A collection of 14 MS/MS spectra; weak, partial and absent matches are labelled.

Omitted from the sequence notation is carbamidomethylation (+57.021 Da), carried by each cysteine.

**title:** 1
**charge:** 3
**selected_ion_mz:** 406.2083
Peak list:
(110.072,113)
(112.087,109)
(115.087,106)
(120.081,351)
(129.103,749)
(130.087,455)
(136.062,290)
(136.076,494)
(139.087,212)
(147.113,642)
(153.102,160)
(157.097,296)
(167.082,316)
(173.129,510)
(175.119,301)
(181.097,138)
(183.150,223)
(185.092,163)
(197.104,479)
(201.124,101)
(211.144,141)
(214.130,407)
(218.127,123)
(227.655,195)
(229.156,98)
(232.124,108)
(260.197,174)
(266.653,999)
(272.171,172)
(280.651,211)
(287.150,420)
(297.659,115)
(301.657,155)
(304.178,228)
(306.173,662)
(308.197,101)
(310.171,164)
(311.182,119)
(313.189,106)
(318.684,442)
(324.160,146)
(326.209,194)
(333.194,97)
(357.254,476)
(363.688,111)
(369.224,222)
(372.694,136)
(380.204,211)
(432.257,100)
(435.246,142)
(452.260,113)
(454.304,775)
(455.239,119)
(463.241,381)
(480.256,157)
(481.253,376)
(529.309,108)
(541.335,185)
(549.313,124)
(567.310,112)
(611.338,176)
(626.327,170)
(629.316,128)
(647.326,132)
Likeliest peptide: GRPST(ph)PSPPLK
Confidence: 0.55
Other candidates: GRPS(ph)TPSPPLK (prob. 0.45)
Positional isomers that this scan does not fully resolve.
Protein: protein-tyrosine-phosphatase (NCU06252, Q7SB61)
Ion assignments, taking the likeliest candidate: 147.11 = y1, 260.20 = y2, 357.25 = y3, 454.30 = y4, 227.66 = y4^2, 541.34 = y5, 214.13 = b2, 311.18 = b3, 129.10 = y1-H2O, 130.09 = y1-NH3, 197.10 = b2-NH3, 380.20 = b4-H2O, 481.25 = b5-H3PO4, 308.20 = internal PPL, 112.09 = imm R-NH3

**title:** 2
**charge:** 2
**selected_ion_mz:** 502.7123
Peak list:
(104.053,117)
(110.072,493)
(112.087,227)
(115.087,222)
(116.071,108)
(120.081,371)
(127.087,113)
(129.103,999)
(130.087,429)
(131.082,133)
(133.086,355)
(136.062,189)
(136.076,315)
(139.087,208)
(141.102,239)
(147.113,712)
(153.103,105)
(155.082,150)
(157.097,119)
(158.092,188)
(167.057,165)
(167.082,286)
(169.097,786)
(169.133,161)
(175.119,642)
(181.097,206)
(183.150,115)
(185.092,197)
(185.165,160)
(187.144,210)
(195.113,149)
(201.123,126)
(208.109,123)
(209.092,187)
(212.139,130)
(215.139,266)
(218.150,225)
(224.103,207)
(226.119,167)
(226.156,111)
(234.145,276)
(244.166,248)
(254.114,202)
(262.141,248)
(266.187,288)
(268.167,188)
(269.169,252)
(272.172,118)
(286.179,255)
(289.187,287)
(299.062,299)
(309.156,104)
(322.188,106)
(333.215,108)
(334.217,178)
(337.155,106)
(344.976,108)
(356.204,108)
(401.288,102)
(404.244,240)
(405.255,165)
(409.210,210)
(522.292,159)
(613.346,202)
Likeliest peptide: S(ph)PSMLFDK
Confidence: 0.75
Other candidates: SPS(ph)MLFDK (prob. 0.25)
Positional isomers that this scan does not fully resolve.
Protein: Oxysterol binding protein 1 (NCU00579, V5IQK7)
Ion assignments, taking the likeliest candidate: 147.11 = y1, 262.14 = y2, 409.21 = y3, 522.29 = y4, 129.10 = y1-H2O, 130.09 = y1-NH3, 167.08 = b2-H3PO4, 254.11 = b3-H3PO4, 104.05 = imm M, 120.08 = imm F

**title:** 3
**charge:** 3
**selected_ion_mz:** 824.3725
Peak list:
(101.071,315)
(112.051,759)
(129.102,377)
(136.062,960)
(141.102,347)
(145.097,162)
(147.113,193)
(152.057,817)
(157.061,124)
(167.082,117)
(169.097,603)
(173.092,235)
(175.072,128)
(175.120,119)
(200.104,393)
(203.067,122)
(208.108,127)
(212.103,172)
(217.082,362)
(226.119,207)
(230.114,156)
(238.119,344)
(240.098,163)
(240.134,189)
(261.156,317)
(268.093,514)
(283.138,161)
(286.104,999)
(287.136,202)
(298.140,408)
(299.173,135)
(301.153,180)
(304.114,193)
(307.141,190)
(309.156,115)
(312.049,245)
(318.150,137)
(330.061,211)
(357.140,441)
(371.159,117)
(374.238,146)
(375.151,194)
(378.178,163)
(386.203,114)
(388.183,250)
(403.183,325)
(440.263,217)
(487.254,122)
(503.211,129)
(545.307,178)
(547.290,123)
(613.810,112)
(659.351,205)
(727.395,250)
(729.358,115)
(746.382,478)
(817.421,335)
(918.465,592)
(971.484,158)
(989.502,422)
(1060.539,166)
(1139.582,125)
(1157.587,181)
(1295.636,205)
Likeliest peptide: DSTAQTSAQVASS(ph)PAATASNGNLNK
Confidence: 0.90
PTMs: phosphorylation on S13 | Intensity explained: 45% | Protein: non-specific serine/threonine protein kinase (NCU09202, V5IR68)
Ion assignments: 147.11 = y1, 261.16 = y2, 374.24 = y3, 545.31 = y5, 659.35 = y6, 746.38 = y7, 817.42 = y8, 918.47 = y9, 989.50 = y10, 1060.54 = y11, 1157.59 = y12, 203.07 = b2, 304.11 = b3, 375.15 = b4, 503.21 = b5, 129.10 = y1-H2O, 729.36 = y7-NH3, 971.48 = y10-H2O, 1139.58 = y12-H2O, 613.81 = y13-H3PO4^2, 286.10 = b3-H2O, 357.14 = b4-H2O, 175.07 = a2, 240.13 = internal PAA, 283.14 = internal TAQ-H2O, 287.14 = internal SAQ, 299.17 = internal AQV, 301.15 = internal TAQ, 386.20 = internal SAQV, 388.18 = internal STAQ, 101.07 = imm Q

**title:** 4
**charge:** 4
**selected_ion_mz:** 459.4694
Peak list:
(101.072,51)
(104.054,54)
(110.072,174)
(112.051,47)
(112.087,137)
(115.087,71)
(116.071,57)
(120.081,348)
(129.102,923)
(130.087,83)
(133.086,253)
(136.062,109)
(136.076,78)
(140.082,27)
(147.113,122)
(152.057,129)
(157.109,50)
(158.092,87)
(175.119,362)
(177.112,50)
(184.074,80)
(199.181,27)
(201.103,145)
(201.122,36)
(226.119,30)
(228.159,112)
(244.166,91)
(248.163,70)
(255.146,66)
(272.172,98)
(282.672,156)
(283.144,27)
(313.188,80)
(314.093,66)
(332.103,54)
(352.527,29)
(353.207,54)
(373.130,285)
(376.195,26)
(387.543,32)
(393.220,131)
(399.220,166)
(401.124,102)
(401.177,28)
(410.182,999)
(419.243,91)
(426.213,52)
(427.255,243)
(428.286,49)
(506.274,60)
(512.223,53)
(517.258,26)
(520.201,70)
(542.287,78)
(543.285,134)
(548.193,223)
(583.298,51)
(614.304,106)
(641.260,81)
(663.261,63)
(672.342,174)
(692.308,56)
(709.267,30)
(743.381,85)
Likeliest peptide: RNS(ph)DGVAPSKAPAQGSGR
Confidence: 0.85
PTMs: phosphorylation on S3 | Intensity explained: 14% | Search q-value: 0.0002 | Protein: Hyaluronan/mRNA-binding protein domain-containing protein (NCU00225, Q7RZY6)
Ion assignments: 175.12 = y1, 376.20 = y4, 672.34 = y7, 743.38 = y8, 352.53 = y11^3, 709.27 = b6, 157.11 = y1-H2O, 158.09 = y1-NH3, 512.22 = b5-H3PO4, 101.07 = imm Q, 112.09 = imm R-NH3

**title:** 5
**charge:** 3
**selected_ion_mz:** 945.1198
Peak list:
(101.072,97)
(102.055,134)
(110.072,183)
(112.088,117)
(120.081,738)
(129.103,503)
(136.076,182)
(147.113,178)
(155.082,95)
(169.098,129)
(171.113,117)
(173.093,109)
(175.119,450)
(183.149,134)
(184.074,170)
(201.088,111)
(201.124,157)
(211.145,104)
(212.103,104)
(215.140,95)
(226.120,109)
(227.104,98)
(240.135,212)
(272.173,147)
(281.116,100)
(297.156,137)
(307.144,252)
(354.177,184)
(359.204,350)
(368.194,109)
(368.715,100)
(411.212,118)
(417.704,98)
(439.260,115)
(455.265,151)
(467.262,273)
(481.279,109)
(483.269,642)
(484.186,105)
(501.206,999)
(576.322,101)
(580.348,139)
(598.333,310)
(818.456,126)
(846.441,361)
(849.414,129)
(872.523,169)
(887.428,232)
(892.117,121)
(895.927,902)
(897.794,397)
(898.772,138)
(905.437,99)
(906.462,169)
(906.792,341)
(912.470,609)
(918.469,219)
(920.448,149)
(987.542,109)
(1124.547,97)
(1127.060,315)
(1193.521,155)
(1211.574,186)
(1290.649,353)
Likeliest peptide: RVGTS(ph)PRPESPAASNSGDDLTIEQLR
Confidence: 0.60
Ion assignments: 175.12 = y1, 872.52 = y7, 987.54 = y8, 887.43 = y17^2, 1127.06 = y21^2, 417.70 = b7^2, 120.08 = b2-NH3^2, 483.27 = b5-H3PO4, 368.72 = b7-H3PO4^2, 912.47 = precursor-H3PO4^3, 240.14 = internal PAA, 101.07 = imm Q, 102.06 = imm E, 112.09 = imm R-NH3

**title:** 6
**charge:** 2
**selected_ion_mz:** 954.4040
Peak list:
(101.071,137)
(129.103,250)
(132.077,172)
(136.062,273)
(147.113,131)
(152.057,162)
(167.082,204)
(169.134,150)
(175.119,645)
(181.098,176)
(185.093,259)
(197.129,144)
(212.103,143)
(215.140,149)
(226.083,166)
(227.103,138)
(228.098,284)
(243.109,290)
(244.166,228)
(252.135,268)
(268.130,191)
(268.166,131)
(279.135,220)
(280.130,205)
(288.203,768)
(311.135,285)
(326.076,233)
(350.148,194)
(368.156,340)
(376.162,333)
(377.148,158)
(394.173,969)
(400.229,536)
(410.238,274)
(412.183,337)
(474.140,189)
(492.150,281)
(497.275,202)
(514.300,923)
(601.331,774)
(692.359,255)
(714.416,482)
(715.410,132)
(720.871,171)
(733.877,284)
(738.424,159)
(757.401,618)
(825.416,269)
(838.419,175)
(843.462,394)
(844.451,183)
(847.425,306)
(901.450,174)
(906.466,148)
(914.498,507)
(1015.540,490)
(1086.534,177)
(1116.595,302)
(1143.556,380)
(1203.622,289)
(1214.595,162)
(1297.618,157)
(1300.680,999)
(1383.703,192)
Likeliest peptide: S(ph)GTTT(ph)PSTTAELSPEIR
Confidence: 0.50
Other candidates: SGT(ph)TT(ph)PSTTAELSPEIR (prob. 0.40); SGTT(ph)T(ph)PSTTAELSPEIR (prob. 0.05)
Positional isomers that this scan does not fully resolve.
Protein: Vesicle-mediated transporter (NCU01878, Q7SHC8)
Ion assignments, taking the likeliest candidate: 175.12 = y1, 288.20 = y2, 514.30 = y4, 601.33 = y5, 714.42 = y6, 843.46 = y7, 914.50 = y8, 1015.54 = y9, 1116.60 = y10, 1203.62 = y11, 1300.68 = y12, 326.08 = b3, 497.28 = y4-NH3, 1383.70 = y13-H3PO4, 692.36 = y13-H3PO4^2, 228.10 = b3-H3PO4, 167.08 = internal PS-H2O, 185.09 = internal PS, 227.10 = internal PE

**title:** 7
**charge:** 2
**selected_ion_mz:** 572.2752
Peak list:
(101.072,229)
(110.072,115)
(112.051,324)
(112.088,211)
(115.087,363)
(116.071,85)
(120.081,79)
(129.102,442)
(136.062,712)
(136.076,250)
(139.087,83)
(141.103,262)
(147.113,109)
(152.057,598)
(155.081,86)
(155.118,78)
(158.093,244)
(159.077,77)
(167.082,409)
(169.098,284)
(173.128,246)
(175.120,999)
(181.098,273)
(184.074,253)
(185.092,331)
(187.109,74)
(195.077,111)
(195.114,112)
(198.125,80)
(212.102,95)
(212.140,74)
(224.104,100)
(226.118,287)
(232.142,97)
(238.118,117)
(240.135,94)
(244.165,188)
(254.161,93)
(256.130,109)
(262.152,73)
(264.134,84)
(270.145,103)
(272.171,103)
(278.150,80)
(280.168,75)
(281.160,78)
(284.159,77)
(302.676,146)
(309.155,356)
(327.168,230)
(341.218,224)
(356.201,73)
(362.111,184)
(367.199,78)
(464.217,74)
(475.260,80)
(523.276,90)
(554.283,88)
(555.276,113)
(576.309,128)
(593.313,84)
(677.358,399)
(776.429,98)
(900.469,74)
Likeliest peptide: S(ph)LSVTSQVSR
Confidence: 0.55
Other candidates: SLS(ph)VTSQVSR (prob. 0.40)
Positional isomers that this scan does not fully resolve.
Protein: Uncharacterized protein (NCU00110, Q7RYL8)
Ion assignments, taking the likeliest candidate: 175.12 = y1, 262.15 = y2, 576.31 = y5, 677.36 = y6, 776.43 = y7, 158.09 = y1-NH3, 270.15 = b3-H3PO4, 101.07 = imm Q, 112.09 = imm R-NH3

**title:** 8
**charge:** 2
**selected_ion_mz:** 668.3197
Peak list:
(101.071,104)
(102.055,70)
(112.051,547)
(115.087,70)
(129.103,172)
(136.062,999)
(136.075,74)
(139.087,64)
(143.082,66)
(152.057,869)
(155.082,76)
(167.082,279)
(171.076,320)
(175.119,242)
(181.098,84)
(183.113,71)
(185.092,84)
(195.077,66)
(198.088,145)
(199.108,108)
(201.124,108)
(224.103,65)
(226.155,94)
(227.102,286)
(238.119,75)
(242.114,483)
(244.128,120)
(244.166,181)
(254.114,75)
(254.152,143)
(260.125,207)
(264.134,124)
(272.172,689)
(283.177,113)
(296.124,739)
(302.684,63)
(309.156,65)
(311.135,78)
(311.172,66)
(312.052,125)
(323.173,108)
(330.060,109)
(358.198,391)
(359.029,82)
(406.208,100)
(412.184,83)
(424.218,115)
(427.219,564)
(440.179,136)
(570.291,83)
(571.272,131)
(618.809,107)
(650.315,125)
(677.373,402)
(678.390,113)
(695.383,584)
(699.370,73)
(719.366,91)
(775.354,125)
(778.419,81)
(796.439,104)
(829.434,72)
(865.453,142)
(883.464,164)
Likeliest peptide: TSALS(ph)TPGPATPR
Confidence: 0.45
Other candidates: TSALST(ph)PGPATPR (prob. 0.25); TSALSTPGPAT(ph)PR (prob. 0.20)
Positional isomers that this scan does not fully resolve.
Protein: DNA 3'-5' helicase (NCU06438, Q7RYX9)
Ion assignments, taking the likeliest candidate: 175.12 = y1, 272.17 = y2, 695.38 = y7, 796.44 = y8, 260.13 = b3, 677.37 = y7-H2O, 778.42 = y8-H2O, 171.08 = b2-H2O, 242.11 = b3-H2O, 323.17 = internal PGPA, 424.22 = internal PGPAT

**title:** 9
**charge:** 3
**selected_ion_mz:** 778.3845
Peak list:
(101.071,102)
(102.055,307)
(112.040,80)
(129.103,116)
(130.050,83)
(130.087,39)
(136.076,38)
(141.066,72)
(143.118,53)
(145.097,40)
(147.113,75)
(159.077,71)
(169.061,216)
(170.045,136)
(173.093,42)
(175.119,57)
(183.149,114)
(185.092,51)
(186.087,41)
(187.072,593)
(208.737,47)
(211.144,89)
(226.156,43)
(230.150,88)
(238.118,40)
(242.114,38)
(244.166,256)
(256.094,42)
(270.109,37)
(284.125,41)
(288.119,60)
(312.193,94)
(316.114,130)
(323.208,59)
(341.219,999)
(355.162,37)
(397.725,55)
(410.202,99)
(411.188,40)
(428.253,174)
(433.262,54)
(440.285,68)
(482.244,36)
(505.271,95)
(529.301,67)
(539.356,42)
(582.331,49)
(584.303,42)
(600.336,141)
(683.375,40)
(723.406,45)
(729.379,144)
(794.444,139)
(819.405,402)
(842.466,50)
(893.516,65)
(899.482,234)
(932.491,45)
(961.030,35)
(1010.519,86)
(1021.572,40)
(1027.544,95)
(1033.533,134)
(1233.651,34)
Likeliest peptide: (ac)-SGEPLTKVDS(ph)AVQGLEATSPPK
Confidence: 0.90
Other candidates: (ac)-SGEPLT(ph)KVDSAVQGLEATSPPK (prob. 0.10)
Positional isomers that this scan does not fully resolve.
PTMs: acetylation on the N-terminus and phosphorylation on S10 | Intensity explained: 72% | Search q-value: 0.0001 | Protein: DUF6699 domain-containing protein (NCU05498, Q7S6U1)
Ion assignments, taking the likeliest candidate: 147.11 = y1, 244.17 = y2, 341.22 = y3, 428.25 = y4, 529.30 = y5, 600.34 = y6, 729.38 = y7, 842.47 = y8, 899.48 = y9, 1027.54 = y10, 130.05 = b1, 187.07 = b2, 316.11 = b3, 129.10 = y1-H2O, 130.09 = y1-NH3, 226.16 = y2-H2O, 323.21 = y3-H2O, 582.33 = y6-H2O, 1010.52 = y10-NH3, 505.27 = y10-H2O^2, 169.06 = b2-H2O, 102.06 = a1, 159.08 = a2, 288.12 = a3, 145.10 = internal AT-CO, 173.09 = internal AT, 183.15 = internal PL-CO, 185.09 = internal SP, 186.09 = internal QG, 211.14 = internal PL, 230.15 = internal TK, 284.13 = internal GEP, 312.19 = internal PLT, 440.29 = internal PLTK, 539.36 = internal PLTKV, 101.07 = imm Q

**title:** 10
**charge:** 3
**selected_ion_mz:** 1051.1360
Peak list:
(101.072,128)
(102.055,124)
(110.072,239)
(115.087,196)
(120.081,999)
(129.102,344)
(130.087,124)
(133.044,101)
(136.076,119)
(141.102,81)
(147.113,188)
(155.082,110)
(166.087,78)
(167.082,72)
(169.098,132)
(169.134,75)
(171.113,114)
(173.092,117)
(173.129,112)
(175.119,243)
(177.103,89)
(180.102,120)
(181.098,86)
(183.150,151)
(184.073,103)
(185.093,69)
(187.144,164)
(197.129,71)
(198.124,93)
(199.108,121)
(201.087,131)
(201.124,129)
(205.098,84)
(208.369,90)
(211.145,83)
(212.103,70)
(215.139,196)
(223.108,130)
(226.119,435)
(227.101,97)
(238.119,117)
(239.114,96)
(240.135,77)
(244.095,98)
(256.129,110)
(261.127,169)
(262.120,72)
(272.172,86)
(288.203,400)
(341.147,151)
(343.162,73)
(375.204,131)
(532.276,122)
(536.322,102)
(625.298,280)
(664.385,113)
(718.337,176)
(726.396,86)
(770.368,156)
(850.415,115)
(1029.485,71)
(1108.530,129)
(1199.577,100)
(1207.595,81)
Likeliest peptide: HTIALQAEEDVCFPQDGLS(ph)EIADEDLR
Confidence: 0.90
PTMs: phosphorylation on S19 | Intensity explained: 36% | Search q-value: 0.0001 | Protein: CorA family metal ion transporter (NCU03312, Q7SEN2)
Ion assignments: 175.12 = y1, 288.20 = y2, 532.28 = y4, 718.34 = y6, 239.11 = b2, 536.32 = b5, 1108.53 = b10, 1207.60 = b11, 1029.49 = y9-H3PO4, 770.37 = y14-H3PO4^2, 341.15 = internal PQD, 101.07 = imm Q, 102.06 = imm E, 110.07 = imm H, 120.08 = imm F, 133.04 = imm C(cam)

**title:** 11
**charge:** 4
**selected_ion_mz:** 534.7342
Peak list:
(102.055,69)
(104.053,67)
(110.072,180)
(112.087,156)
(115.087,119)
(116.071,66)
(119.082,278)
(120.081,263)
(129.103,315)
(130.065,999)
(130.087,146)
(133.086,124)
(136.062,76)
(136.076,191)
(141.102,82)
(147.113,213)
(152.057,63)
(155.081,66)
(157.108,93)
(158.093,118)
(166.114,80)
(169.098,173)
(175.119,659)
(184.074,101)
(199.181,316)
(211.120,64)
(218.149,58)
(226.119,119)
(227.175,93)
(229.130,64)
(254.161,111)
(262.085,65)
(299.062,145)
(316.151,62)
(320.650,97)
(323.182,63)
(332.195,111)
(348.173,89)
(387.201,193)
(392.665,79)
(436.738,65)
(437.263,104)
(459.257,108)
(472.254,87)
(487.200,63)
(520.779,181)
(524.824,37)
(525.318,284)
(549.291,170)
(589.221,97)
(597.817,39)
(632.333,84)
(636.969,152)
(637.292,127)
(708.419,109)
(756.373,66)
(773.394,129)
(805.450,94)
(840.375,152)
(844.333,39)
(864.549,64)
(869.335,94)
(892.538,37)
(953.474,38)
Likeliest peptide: SDRDDWS(ph)PGPAVPESERR
Confidence: 0.99
PTMs: phosphorylation on S7 | Intensity explained: 28% | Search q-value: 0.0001 | Protein: Spo76 protein (NCU00424, Q7RVP8)
Ion assignments: 175.12 = y1, 166.11 = y2^2, 226.12 = y5^3, 773.39 = y6, 387.20 = y6^2, 436.74 = y7^2, 472.25 = y8^2, 520.78 = y9^2, 549.29 = y10^2, 597.82 = y11^2, 589.22 = b5, 157.11 = y1-H2O, 158.09 = y1-NH3, 756.37 = y6-NH3, 632.33 = y12-H3PO4^2, 844.33 = b7-H3PO4, 102.06 = imm E, 112.09 = imm R-NH3

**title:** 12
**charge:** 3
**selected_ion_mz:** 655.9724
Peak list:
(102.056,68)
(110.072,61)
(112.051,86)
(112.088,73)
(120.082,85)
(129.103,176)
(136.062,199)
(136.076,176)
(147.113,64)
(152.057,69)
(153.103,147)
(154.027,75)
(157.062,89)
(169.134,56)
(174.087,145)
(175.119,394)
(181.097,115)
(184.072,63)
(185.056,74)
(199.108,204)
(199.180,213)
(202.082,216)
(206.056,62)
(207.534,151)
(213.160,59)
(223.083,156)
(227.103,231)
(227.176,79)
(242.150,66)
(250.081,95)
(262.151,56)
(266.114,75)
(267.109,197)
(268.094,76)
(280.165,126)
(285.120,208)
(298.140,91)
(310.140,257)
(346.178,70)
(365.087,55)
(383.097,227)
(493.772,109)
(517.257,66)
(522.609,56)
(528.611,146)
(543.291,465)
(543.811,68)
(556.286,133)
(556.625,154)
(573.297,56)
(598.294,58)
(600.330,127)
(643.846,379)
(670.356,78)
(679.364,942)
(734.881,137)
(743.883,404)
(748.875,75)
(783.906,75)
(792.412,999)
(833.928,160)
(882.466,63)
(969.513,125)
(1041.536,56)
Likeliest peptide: NST(ph)PEASNVSSLRPPSSR
Confidence: 0.98
PTMs: phosphorylation on T3 | Intensity explained: 62% | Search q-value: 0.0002 | Protein: RNA-binding protein VTS1 (vts1, Q7RZQ3)
Ion assignments: 175.12 = y1, 262.15 = y2, 543.29 = y5, 493.77 = y9^2, 600.33 = y11^2, 643.85 = y12^2, 679.36 = y13^2, 743.88 = y14^2, 792.41 = y15^2, 528.61 = y15^3, 202.08 = b2, 383.10 = b3, 969.51 = y9-NH3, 670.36 = y13-H2O^2, 734.88 = y14-H2O^2, 783.91 = y15-NH3^2, 833.93 = y16-H3PO4^2, 184.07 = b2-H2O, 185.06 = b2-NH3, 285.12 = b3-H3PO4, 365.09 = b3-H2O, 174.09 = a2, 199.11 = internal PE-CO, 227.10 = internal PE, 298.14 = internal PEA, 102.06 = imm E, 112.09 = imm R-NH3

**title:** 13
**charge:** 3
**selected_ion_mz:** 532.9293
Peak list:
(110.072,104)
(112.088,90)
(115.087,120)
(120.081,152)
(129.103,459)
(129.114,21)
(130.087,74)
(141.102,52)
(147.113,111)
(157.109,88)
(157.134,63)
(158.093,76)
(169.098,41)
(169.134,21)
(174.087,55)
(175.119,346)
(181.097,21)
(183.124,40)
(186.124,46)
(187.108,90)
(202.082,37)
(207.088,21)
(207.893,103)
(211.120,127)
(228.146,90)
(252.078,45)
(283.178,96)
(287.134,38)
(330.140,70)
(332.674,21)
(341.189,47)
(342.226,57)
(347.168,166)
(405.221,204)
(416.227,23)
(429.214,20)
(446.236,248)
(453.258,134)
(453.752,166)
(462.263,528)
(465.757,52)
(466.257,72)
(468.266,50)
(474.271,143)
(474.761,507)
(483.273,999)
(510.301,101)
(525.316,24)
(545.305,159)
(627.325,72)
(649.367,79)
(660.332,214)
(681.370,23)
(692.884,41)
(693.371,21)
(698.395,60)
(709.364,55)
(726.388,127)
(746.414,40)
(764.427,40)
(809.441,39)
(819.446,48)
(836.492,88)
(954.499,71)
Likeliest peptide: NSSRLS(ph)VIDVVGDR
Confidence: 0.85
Other candidates: NSS(ph)RLSVIDVVGDR (prob. 0.15)
Positional isomers that this scan does not fully resolve.
PTMs: phosphorylation on S6 | Intensity explained: 27% | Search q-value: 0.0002 | Protein: alpha-1,3-glucan synthase (NCU02478, Q7SG86)
Ion assignments, taking the likeliest candidate: 175.12 = y1, 347.17 = y3, 174.09 = y3^2, 446.24 = y4, 545.31 = y5, 660.33 = y6, 202.08 = b2, 157.11 = y1-H2O, 158.09 = y1-NH3, 330.14 = y3-NH3, 429.21 = y4-NH3, 649.37 = y12-H3PO4^2, 692.88 = y13-H3PO4^2, 627.33 = b6-H3PO4, 726.39 = b7-H3PO4, 954.50 = b9-H3PO4, 112.09 = imm R-NH3, 129.11 = imm R

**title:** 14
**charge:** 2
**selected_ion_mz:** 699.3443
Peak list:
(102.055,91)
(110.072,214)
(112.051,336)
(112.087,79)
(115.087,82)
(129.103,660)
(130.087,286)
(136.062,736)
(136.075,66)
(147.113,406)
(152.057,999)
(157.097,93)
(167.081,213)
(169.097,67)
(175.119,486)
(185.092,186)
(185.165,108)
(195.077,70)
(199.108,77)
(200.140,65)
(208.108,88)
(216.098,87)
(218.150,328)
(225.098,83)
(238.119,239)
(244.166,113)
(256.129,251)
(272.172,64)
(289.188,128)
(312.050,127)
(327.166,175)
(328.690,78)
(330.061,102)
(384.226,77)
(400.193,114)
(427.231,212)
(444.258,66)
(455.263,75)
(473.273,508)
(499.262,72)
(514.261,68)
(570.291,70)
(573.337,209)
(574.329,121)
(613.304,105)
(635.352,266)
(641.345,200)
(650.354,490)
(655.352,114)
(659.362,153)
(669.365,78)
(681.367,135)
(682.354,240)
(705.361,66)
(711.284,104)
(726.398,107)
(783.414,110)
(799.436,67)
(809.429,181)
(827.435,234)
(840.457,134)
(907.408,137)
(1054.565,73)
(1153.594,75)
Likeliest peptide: RSSS(ph)VNLTPSAAK
Confidence: 0.45
Other candidates: RSS(ph)SVNLTPSAAK (prob. 0.30); RS(ph)SSVNLTPSAAK (prob. 0.20)
Positional isomers that this scan does not fully resolve.
Protein: Histone deacetylase HosB (hda-4, Q7S8C9)
Ion assignments, taking the likeliest candidate: 147.11 = y1, 218.15 = y2, 289.19 = y3, 473.27 = y5, 711.28 = b6, 129.10 = y1-H2O, 130.09 = y1-NH3, 200.14 = y2-H2O, 455.26 = y5-H2O, 400.19 = b4-H3PO4, 499.26 = b5-H3PO4, 613.30 = b6-H3PO4, 726.40 = b7-H3PO4, 827.44 = b8-H3PO4, 907.41 = b8-H2O, 1153.59 = b12-H3PO4, 650.35 = precursor-H3PO4^2, 238.12 = internal PSA-H2O, 256.13 = internal PSA, 327.17 = internal PSAA, 112.09 = imm R-NH3

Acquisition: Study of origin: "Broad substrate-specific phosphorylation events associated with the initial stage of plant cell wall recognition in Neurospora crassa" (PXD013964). The sample derives from Neurospora crassa. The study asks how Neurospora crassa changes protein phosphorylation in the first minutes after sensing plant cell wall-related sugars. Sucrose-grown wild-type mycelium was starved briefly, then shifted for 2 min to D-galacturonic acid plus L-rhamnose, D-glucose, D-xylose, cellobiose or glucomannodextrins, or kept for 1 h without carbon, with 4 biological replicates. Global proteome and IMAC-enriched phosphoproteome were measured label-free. The protein sample was treated with trypsin for digestion. Spectra from Q Exactive.